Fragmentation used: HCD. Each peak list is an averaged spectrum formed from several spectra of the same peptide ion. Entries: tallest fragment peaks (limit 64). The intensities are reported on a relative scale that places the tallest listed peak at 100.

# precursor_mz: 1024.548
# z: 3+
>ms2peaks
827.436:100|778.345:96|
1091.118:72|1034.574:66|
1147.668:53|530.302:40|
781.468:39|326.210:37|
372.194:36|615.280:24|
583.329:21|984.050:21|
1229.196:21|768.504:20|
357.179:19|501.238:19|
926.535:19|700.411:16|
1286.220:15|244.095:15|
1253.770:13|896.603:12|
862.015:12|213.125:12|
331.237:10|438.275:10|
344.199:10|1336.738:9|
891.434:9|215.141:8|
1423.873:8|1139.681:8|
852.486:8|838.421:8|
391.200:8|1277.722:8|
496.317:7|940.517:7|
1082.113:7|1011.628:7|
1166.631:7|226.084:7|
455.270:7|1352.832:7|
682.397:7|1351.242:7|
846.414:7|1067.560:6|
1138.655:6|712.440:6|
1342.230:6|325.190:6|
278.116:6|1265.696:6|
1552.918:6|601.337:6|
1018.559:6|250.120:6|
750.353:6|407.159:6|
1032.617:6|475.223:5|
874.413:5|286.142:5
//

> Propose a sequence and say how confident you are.
  E[-18.0106]FLENYLLTDEGLEAVNKDKPLGAVALK - very high, 99%

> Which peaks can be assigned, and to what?
215.141 = internal-LT, 226.084 = internal-EN-H2O, 244.095 = internal-EN, 250.120 = internal-NY-CO, 278.116 = internal-NY, 331.237 = y3, 344.199 = a3, 357.179 = internal-LEN, 372.194 = b3, 391.200 = internal-NYL, 407.159 = internal-ENY, 438.275 = internal-PLGAV, 501.238 = b4, 615.280 = b5, 712.440 = y14(2+), 750.353 = a6, 768.504 = y8, 778.345 = b6, 862.015 = y17(2+), 874.413 = b7-NH3, 891.434 = b7, 896.603 = y9, 926.535 = y18(2+), 984.050 = y19(2+), 1011.628 = y10, 1018.559 = parent-H2O(3+), 1034.574 = y20(2+), 1082.113 = y21-H2O(2+), 1091.118 = y21(2+), 1138.655 = y22-H2O(2+), 1147.668 = y22(2+), 1229.196 = y23(2+), 1253.770 = y12, 1286.220 = y24(2+), 1342.230 = y25-NH3(2+), 1352.832 = y13, 1423.873 = y14, 1552.918 = y15

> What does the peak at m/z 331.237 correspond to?
The peak at m/z 331.237 belongs to y3, i.e. the last 3 residues (ALK), charge 1+.

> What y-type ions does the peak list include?
y3, y8, y9, y10, y12, y13, y14, y15, y17, y18, y19, y20, y21, y22, y23 and y24.

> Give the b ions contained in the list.
b3, b4, b5, b6 and b7.